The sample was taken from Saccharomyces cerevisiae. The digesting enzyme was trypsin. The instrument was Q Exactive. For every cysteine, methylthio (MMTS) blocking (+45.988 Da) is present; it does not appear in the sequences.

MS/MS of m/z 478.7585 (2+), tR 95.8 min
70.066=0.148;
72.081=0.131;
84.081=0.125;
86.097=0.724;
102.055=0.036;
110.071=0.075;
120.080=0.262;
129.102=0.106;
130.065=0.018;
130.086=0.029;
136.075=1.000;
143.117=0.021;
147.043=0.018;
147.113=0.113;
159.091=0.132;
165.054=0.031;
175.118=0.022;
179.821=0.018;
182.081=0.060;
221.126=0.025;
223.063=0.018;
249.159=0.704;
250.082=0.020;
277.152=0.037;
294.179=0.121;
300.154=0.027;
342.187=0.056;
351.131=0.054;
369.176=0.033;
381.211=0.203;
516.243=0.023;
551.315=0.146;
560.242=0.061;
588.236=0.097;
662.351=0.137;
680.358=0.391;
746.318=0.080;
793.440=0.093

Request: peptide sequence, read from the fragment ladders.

The precursor at m/z 478.7585, charge 2+, has a neutral mass of 955.502 Da.

The y series goes from the C-terminus, and its starting value is water plus a proton (19.018):
y1 147.113: +128.095 = K
y2 294.179: +147.066 = F
y3 381.211: +87.032 = S
y5 551.315: +170.104 = tentatively A + V, or G + L/I, order unknown
y6 680.358: +129.043 = E
y7 793.440: +113.082 = L/I
Spacing between the final y ion and MH+: 163.07 = Y

Combined: YLE<170.104>SFK. These steps give only the mass of each gap. I and L are not distinguished.

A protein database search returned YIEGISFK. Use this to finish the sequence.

GI accounts for the 170.104 gap (calc. 170.106).
Its calculated mass is 955.501 Da, and the precursor gives 955.502.

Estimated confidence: 0.99
Labelled peaks:
Imm-K-NH3: 84.081
Imm-L/I: 86.097
Imm-E: 102.055
Imm-F: 120.080
y(1)-H2O: 129.102
y(1)-NH3: 130.086
Imm-Y: 136.075
y(1): 147.113
a(2): 249.159
b(2): 277.152
y(2): 294.179
IEG internal: 300.154
y(3): 381.211
y(5): 551.315
y(6)-H2O: 662.351
y(6): 680.358
y(7): 793.440